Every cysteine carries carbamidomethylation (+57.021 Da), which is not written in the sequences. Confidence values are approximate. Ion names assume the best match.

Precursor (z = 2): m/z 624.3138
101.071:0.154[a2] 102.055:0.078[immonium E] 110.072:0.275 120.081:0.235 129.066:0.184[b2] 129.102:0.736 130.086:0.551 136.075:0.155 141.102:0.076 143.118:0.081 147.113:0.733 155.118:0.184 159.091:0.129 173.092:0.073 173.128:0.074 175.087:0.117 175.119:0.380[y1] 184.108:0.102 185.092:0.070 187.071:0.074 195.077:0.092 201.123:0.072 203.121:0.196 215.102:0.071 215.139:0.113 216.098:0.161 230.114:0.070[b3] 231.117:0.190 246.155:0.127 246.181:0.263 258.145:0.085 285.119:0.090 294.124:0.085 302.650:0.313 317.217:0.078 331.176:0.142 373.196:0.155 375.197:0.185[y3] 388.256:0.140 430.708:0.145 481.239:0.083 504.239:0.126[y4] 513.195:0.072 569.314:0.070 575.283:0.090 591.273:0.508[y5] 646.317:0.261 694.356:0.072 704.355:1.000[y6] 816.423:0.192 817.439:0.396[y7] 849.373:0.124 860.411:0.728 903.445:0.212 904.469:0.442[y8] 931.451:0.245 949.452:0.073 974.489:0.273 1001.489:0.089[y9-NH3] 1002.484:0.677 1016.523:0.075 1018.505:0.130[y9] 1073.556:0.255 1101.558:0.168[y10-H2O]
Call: GATNSILSEAER (0.99)
Calculated monoisotopic mass: 1246.6153 Da | Cleavages seen: 9 of 11 | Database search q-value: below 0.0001 | From protein: T-complex protein 1 subunit beta (EmuJ_000702700, A0A068Y3Z8) | Protein's organism: Echinococcus multilocularis | Neutral mass: 1246.613 Da
Probable second peptide in the scan: RGVMMAVDAAVK (2+, m/z 624.33): 147.113 y1; 246.181 y2; 317.217 y3; 388.256 y4; 646.317 b6; 860.411 b8; 931.451 b9; 1002.484 b10

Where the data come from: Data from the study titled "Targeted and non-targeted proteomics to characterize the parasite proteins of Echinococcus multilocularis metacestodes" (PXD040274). Taxonomy: Echinococcus multilocularis. Recorded for this sample: material: metacestode vesicle tissue; method: nanoLC C18, Q Exactive, data-dependent label-free. Protein cleavage by trypsin. Fragmentation type: HCD.